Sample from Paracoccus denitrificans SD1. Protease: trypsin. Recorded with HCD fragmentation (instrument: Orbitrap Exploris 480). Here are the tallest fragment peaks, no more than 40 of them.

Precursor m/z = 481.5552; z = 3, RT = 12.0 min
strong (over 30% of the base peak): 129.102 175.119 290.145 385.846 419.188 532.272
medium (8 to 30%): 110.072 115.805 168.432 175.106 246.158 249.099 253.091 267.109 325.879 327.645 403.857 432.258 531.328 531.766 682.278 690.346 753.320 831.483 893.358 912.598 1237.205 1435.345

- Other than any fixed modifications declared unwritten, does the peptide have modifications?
  The answer is no.

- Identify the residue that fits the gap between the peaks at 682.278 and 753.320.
  For a gap of 71.042, the match is alanine (A), with residue mass 71.037.

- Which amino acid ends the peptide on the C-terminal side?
  Arginine, i.e. R.

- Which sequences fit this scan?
    SQEHEAAGTIEDR	99%

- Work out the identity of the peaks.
  y1 175.119, y2 290.145, y3 419.188, y4 532.272, y6 690.346, b6 682.278, b7 753.320, EH-H2O internal 249.099, EH internal 267.109, imm H 110.072

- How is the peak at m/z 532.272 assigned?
  m/z 532.272 is due to y4, that is, the last 4 residues (IEDR), charge 1+.

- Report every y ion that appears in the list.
  y1, y2, y3, y4 and y6.